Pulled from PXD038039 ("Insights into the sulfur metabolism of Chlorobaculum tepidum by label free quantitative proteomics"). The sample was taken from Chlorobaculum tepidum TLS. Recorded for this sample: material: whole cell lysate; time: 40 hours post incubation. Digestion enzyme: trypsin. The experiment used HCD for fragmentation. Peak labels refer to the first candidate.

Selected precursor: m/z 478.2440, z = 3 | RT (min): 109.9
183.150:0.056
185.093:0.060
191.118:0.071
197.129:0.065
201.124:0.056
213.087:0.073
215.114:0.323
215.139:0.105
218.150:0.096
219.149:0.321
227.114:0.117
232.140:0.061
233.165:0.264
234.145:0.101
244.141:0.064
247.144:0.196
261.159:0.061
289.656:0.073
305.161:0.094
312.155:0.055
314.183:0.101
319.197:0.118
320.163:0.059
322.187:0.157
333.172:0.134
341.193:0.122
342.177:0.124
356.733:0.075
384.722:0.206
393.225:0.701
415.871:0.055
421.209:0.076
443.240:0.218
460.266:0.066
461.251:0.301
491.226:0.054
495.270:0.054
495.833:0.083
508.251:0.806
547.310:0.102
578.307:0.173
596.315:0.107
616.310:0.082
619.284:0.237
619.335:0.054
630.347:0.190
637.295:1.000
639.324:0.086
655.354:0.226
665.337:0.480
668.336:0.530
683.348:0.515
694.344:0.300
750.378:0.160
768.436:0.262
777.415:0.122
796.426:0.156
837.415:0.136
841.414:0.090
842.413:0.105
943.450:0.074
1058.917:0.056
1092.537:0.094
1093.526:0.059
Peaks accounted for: 185.093 [b2]; 201.124 [internal SL]; 244.141 [internal SR]; 289.656 [b6-H2O(2+)]; 305.161 [y2-NH3]; 322.187 [y2]; 333.172 [b7-H2O(2+)]; 341.193 [b3]; 342.177 [b7(2+)]; 393.225 [y3]; 491.226 [y4-NH3]; 495.270 [b5]; 508.251 [y4]; 578.307 [b6-H2O]; 596.315 [b6]; 616.310 [y11-NH3(2+)]; 619.284 [y5-H2O]; 637.295 [y5]; 655.354 [a7]; 665.337 [b7-H2O]; 668.336 [y12(2+)]; 683.348 [b7]; 750.378 [y6]; 768.436 [a8]; 796.426 [b8]; 837.415 [y7]; 1092.537 [y10]; 1093.526 [b11-H2O]
Call: PSRPGTSLEDAFR - confident
PTMs: none | Explained intensity: 60% | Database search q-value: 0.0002 | Precursor neutral mass: 1431.710 Da | Specificity: one end was not made by the enzyme | Residues the ladder does not order: P4-G5, F12-R13